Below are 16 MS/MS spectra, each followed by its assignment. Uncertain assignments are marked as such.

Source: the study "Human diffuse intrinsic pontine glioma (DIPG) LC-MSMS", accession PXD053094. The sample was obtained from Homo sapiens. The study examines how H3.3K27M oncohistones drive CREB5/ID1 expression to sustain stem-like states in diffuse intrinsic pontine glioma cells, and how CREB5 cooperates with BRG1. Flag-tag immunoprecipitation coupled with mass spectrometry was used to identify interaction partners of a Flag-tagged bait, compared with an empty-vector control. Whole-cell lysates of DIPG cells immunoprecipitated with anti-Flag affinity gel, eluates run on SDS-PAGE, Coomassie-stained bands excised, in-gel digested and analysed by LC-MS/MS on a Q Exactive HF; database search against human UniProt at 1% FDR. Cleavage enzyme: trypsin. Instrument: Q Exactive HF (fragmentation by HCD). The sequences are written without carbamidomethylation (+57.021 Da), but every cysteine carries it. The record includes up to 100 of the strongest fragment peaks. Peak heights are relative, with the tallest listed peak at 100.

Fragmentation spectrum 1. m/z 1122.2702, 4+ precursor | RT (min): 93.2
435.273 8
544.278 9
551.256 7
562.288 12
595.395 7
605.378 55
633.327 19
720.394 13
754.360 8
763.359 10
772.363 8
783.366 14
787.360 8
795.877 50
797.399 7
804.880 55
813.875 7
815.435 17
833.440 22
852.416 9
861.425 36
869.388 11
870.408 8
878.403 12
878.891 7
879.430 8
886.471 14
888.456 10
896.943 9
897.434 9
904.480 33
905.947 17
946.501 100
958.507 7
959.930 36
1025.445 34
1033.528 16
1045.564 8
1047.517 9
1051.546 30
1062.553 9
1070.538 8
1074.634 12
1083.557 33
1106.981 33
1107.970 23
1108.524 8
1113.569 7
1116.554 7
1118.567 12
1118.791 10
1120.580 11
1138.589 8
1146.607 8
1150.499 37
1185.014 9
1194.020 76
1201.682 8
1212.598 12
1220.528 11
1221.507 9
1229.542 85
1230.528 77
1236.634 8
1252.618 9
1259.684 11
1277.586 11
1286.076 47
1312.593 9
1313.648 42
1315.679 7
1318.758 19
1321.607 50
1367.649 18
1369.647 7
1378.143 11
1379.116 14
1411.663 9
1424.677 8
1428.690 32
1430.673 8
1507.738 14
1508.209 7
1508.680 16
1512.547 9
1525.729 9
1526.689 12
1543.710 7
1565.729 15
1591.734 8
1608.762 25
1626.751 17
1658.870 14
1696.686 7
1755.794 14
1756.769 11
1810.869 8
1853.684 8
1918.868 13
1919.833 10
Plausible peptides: none found
Precursor neutral mass: 4485.052 Da

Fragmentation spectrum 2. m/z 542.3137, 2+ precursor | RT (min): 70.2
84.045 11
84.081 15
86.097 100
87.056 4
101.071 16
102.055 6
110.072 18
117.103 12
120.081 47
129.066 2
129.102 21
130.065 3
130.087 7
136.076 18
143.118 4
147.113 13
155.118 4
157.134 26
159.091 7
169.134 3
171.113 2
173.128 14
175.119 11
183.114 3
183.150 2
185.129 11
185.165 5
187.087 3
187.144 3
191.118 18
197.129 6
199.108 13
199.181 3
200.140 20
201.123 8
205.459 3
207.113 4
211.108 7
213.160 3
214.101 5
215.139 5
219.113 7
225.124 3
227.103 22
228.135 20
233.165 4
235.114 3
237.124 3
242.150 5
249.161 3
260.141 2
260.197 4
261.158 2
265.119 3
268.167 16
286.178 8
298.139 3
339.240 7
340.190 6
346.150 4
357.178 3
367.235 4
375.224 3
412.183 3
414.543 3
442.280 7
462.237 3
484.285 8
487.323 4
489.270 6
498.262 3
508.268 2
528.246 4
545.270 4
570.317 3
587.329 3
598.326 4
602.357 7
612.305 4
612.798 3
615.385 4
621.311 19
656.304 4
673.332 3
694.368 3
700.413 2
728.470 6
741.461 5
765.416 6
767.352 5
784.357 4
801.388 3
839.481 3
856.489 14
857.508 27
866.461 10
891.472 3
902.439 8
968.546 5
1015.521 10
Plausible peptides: unidentified
Precursor neutral mass: 1082.613 Da

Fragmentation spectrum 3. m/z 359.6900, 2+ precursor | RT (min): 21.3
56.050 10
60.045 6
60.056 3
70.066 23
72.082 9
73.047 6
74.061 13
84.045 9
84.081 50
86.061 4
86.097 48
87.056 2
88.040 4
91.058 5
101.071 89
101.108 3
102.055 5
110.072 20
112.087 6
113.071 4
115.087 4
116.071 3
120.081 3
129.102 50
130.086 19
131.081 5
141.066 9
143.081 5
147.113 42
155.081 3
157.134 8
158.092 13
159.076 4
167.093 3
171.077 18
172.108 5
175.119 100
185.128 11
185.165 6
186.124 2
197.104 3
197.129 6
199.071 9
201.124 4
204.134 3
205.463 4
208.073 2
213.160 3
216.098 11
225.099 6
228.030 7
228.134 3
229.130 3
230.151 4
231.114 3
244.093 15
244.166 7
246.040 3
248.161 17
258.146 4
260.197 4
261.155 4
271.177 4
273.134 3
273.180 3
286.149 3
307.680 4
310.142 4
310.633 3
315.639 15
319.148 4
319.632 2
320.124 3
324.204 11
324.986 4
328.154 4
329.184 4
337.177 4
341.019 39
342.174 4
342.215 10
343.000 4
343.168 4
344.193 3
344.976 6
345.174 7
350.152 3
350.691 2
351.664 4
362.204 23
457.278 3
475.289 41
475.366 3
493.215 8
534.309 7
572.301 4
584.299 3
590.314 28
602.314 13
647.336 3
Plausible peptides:
1) AGDITNK (prob. 0.90)
Chemical formula: C29H51N9O12
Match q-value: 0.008
Source protein: Integrin-binding sialoprotein (IBSP, P21815)
Precursor neutral mass: 717.365 Da
Order not fixed by the main ion series: none
Ions assigned:
m/z 101.071: a2
m/z 129.102: y1-H2O
m/z 84.081: imm K-NH3
m/z 86.097: imm L/I
m/z 147.113: y1
m/z 475.289: y4
m/z 590.314: y5
m/z 362.204: y3
m/z 130.086: y1-NH3
m/z 244.093: b3
m/z 74.061: imm T
m/z 216.098: a3
m/z 345.174: y3-NH3
m/z 88.040: imm D
m/z 572.301: y5-H2O
m/z 261.155: y2
m/z 329.184: ITN internal
m/z 101.108: imm K
m/z 647.336: y6
m/z 457.278: y4-H2O
m/z 344.193: y3-H2O
m/z 87.056: imm N

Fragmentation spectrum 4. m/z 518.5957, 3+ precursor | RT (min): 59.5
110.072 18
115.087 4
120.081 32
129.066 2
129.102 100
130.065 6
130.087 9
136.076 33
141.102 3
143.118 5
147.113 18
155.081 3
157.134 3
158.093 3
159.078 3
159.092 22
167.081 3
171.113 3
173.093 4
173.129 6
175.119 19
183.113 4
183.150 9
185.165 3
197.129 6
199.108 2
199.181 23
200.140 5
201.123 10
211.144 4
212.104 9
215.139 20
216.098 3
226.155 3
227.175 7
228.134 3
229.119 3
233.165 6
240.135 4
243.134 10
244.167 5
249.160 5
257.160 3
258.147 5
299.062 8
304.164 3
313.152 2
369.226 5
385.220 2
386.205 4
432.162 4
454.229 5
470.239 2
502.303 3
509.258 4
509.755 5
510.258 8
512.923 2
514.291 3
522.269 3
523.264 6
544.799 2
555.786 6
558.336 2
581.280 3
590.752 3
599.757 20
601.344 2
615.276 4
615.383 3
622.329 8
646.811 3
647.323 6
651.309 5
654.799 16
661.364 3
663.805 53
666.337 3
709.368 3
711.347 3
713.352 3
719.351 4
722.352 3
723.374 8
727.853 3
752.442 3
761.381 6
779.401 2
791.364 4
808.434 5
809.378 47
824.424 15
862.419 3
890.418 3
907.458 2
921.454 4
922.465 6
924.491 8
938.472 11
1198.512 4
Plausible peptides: none found
Precursor neutral mass: 1552.765 Da

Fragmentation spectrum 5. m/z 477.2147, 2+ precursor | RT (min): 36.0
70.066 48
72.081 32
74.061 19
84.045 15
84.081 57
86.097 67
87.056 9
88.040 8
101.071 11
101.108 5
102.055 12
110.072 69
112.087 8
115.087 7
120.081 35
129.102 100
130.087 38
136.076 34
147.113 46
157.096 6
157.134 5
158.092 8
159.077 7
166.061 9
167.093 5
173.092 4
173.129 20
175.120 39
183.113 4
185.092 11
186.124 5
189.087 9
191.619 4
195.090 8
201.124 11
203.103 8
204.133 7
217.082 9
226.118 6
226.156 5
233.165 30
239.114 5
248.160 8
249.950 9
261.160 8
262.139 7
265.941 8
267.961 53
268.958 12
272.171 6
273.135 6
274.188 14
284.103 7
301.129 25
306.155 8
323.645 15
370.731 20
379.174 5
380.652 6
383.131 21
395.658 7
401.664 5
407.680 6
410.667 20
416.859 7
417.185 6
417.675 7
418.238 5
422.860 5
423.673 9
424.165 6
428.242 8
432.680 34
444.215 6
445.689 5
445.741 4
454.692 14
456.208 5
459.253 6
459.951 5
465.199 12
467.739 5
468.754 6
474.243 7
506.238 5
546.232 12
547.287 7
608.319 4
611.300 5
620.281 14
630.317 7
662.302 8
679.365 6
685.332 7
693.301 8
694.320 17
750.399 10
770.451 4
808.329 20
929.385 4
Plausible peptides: no peptide assigned
Precursor neutral mass: 952.415 Da

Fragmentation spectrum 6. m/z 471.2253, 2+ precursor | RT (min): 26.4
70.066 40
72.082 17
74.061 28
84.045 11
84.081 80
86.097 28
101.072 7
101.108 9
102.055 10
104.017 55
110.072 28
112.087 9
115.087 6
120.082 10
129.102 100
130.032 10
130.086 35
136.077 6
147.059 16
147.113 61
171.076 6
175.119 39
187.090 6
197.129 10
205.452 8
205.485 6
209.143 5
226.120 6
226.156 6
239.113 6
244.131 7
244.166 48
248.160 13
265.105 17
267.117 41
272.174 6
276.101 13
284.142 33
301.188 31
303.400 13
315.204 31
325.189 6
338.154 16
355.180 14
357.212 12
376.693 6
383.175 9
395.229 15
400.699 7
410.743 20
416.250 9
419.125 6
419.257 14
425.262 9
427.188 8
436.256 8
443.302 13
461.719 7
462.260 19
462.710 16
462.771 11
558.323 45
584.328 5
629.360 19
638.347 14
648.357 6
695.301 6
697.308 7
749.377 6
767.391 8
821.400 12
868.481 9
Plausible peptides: no peptide assigned
Precursor neutral mass: 940.436 Da

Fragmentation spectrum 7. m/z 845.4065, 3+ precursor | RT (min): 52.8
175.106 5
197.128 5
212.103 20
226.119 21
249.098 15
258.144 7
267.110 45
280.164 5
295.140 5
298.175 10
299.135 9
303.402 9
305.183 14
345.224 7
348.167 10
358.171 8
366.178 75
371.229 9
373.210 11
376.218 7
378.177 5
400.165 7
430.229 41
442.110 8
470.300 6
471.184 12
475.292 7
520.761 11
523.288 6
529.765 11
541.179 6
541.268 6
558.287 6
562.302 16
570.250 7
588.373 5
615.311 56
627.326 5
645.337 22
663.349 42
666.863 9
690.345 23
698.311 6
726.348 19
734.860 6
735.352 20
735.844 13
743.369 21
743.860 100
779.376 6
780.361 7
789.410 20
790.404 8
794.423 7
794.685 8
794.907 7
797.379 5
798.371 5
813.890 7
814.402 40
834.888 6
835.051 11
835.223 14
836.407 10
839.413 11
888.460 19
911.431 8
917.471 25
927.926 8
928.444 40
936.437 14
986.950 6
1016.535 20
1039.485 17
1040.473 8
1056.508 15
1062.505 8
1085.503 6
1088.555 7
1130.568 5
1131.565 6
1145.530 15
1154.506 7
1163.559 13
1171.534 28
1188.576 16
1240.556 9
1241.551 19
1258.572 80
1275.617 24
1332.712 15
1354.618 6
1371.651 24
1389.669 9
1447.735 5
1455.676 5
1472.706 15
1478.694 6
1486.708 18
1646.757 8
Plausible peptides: unassigned
Precursor neutral mass: 2533.198 Da

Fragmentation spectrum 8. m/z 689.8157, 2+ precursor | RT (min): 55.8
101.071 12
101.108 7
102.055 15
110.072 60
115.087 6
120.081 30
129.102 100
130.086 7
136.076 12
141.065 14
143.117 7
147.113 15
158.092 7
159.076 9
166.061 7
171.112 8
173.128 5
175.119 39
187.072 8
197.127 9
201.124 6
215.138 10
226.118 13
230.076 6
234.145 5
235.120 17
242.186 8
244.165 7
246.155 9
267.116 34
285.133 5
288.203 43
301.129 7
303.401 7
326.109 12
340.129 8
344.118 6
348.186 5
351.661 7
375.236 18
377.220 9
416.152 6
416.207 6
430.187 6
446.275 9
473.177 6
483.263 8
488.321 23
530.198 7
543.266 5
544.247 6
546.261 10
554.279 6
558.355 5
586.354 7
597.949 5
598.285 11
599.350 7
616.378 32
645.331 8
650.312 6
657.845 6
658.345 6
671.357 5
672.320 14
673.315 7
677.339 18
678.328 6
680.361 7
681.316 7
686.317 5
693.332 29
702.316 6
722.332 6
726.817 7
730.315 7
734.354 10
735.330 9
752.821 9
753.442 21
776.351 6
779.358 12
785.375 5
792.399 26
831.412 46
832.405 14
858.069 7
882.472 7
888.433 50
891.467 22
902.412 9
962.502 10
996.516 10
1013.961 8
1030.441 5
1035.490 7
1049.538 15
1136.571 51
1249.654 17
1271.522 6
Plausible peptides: none found
Precursor neutral mass: 1377.617 Da

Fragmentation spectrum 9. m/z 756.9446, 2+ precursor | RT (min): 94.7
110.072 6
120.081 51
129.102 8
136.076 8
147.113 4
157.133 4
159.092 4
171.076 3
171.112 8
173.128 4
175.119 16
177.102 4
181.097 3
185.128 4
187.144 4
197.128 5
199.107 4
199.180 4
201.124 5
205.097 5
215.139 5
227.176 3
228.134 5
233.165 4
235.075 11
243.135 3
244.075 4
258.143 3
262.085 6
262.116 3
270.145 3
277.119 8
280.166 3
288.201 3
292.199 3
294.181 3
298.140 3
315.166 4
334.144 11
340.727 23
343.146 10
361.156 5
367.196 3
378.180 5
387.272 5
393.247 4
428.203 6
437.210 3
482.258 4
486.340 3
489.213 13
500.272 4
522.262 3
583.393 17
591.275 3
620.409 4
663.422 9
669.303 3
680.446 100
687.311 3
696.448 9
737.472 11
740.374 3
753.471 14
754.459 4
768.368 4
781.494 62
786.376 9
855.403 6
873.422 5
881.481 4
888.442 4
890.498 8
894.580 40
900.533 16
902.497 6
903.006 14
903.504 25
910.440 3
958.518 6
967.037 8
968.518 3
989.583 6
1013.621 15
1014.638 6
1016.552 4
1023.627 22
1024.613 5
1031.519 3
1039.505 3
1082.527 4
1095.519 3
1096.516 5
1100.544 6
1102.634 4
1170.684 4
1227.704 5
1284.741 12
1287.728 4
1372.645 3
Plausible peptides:
1) ALDTVLFGPPLLTR (prob. 0.55)
2) other (prob. 0.45)
Precursor neutral mass: 1511.875 Da
Ions assigned:
m/z 120.081: imm F
m/z 175.119: y1
m/z 900.533: y8
m/z 1013.621: y9
m/z 753.471: y7
m/z 696.448: y6
m/z 157.133: a2
m/z 500.272: b5
m/z 482.258: b5-H2O
m/z 185.128: b2

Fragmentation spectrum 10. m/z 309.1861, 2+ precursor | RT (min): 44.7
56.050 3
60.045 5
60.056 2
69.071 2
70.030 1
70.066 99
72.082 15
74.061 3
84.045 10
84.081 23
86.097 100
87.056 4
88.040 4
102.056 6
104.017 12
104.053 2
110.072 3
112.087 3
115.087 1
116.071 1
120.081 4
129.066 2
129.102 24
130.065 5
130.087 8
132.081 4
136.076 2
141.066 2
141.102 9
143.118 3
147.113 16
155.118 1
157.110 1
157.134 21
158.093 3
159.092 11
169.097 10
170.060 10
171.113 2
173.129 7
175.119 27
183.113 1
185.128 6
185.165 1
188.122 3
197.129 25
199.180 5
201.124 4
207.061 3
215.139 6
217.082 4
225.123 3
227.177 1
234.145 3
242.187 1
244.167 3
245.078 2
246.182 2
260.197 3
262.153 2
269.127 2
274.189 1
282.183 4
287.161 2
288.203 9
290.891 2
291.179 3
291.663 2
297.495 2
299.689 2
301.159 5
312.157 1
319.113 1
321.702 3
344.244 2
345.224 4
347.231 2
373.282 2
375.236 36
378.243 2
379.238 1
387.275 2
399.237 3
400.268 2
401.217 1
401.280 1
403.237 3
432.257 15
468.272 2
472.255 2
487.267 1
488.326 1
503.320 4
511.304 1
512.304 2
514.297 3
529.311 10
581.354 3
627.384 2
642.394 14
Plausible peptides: none found
Precursor neutral mass: 616.358 Da

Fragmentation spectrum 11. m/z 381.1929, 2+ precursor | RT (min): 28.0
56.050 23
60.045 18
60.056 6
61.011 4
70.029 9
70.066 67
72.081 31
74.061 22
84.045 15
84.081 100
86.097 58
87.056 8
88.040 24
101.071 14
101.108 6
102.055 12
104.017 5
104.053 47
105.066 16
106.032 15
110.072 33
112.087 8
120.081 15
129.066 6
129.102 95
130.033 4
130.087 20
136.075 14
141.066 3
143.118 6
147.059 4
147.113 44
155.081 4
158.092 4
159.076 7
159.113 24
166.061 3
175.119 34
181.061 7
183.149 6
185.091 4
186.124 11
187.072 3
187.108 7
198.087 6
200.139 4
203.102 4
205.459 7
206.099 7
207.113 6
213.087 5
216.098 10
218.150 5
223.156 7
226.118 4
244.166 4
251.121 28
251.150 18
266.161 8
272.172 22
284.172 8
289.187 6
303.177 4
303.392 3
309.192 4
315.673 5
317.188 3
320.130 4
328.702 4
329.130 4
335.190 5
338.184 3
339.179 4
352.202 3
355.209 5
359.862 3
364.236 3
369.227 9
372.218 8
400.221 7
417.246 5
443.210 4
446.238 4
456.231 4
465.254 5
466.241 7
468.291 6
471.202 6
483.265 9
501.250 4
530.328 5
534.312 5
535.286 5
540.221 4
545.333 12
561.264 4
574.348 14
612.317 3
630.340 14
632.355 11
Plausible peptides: unidentified
Precursor neutral mass: 760.371 Da

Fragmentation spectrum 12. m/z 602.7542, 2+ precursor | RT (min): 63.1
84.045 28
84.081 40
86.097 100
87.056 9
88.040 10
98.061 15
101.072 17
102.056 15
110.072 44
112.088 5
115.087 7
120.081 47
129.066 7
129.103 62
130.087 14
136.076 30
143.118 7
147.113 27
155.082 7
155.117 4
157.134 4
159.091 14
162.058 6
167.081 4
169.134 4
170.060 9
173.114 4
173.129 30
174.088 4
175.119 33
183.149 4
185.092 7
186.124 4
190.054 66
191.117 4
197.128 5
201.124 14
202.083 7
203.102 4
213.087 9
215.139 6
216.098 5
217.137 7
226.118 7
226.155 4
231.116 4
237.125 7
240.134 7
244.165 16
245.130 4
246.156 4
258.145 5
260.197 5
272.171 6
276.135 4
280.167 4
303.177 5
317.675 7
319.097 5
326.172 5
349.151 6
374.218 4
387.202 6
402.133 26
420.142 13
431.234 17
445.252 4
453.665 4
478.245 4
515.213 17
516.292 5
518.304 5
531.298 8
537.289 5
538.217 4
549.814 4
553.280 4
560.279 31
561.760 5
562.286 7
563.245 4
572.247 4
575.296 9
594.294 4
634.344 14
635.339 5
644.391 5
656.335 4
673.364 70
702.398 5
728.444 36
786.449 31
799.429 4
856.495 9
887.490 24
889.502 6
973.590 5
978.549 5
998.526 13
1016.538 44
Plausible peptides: no reliable match
Precursor neutral mass: 1203.494 Da

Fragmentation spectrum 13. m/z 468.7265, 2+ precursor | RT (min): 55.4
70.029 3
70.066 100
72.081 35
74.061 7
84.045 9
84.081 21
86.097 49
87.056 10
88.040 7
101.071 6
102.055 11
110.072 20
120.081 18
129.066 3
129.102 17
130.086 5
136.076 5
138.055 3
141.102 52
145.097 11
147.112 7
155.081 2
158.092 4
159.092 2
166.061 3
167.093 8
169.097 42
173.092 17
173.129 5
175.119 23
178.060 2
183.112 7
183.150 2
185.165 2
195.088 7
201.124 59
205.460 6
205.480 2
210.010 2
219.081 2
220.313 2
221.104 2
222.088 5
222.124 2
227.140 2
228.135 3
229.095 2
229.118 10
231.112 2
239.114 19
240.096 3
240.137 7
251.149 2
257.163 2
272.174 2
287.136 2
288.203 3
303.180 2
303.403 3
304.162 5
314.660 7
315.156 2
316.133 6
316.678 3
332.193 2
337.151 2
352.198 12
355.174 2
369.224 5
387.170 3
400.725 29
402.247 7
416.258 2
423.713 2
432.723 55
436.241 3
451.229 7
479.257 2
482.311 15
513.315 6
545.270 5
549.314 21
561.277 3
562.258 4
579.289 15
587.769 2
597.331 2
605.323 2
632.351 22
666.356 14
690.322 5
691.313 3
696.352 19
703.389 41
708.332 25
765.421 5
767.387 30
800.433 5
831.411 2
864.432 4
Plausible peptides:
1) DLEQFER (prob. 0.85)
2) other (prob. 0.15)
Chemical formula: C40H61N11O15
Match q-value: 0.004
Source protein: Dynamin-binding protein (DNMBP, Q6XZF7)
Precursor neutral mass: 935.438 Da
Order not fixed by the main ion series: D1-L2
Ions assigned:
m/z 201.124: a2
m/z 86.097: imm L/I
m/z 708.332: y5
m/z 175.119: y1
m/z 120.081: imm F
m/z 579.289: y4
m/z 102.055: imm E
m/z 229.118: b2
m/z 84.045: imm E-H2O
m/z 451.229: y3
m/z 88.040: a1
m/z 101.071: imm Q
m/z 690.322: y5-H2O
m/z 304.162: y2
m/z 562.258: y4-NH3
m/z 158.092: y1-NH3
m/z 561.277: y4-H2O
m/z 287.136: y2-NH3

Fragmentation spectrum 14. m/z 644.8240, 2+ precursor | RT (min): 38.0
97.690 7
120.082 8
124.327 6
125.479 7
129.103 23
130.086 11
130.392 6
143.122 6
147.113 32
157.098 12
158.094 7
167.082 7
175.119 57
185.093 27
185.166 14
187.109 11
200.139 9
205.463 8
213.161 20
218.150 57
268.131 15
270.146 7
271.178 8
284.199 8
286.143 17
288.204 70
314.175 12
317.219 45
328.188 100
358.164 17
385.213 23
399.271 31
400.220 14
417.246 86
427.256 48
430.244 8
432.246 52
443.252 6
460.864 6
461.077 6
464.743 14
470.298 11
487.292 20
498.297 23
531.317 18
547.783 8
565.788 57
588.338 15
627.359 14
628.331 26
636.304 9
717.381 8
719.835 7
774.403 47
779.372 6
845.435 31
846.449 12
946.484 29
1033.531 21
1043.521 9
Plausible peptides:
1) ASPSTAGETPSGVK (prob. 0.99)
Chemical formula: C53H89N15O22
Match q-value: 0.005
Source protein: Translation initiation factor eIF2B subunit delta (EIF2B4, Q9UI10)
Precursor neutral mass: 1287.633 Da
Order not fixed by the main ion series: A1-S2, P10-V13
Ions assigned:
m/z 565.788: y12²⁺
m/z 774.403: y8
m/z 147.113: y1
m/z 845.435: y9
m/z 946.484: y10
m/z 129.103: y1-H2O
m/z 1033.531: y11
m/z 487.292: y5
m/z 286.143: PST internal
m/z 588.338: y6
m/z 268.131: PST-H2O internal
m/z 464.743: y10-H2O²⁺
m/z 130.086: y1-NH3
m/z 636.304: precursor-NH3²⁺
m/z 717.381: y7

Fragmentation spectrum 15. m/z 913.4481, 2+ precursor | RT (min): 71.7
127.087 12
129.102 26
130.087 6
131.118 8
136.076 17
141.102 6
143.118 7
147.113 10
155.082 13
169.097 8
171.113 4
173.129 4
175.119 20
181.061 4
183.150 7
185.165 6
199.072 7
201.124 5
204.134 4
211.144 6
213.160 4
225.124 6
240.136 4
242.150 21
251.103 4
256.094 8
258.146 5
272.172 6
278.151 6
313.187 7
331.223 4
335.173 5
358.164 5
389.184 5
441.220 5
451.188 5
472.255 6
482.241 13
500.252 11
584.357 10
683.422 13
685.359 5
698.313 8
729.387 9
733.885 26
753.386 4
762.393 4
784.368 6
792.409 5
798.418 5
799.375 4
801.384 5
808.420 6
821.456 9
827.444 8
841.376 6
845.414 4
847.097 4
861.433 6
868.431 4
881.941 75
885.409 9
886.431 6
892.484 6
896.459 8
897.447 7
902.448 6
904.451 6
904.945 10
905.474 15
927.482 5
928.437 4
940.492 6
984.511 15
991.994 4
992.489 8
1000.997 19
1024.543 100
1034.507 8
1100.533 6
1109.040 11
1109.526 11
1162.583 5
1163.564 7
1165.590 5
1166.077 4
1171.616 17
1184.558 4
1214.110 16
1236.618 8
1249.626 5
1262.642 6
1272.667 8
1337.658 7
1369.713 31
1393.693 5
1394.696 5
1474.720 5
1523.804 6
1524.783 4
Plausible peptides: no confident match
Precursor neutral mass: 1824.882 Da

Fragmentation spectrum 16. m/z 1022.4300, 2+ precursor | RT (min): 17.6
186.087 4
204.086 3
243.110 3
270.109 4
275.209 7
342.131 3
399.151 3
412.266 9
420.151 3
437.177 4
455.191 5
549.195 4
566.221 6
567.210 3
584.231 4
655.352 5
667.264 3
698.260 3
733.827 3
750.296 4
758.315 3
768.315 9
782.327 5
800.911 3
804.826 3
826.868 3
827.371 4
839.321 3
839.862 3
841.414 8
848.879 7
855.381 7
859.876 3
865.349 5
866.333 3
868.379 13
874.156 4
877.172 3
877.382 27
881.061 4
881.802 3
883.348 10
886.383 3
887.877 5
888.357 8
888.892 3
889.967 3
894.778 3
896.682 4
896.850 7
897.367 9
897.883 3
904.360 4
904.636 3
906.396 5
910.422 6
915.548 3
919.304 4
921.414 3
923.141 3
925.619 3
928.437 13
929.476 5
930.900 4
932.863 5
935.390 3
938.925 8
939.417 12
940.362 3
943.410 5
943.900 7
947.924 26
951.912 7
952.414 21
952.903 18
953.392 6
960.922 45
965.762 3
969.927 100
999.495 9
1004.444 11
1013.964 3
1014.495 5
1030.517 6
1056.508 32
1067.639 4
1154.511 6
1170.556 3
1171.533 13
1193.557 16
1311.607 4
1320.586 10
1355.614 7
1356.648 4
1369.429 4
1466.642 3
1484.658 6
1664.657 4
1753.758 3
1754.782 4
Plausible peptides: unknown
Precursor neutral mass: 2042.845 Da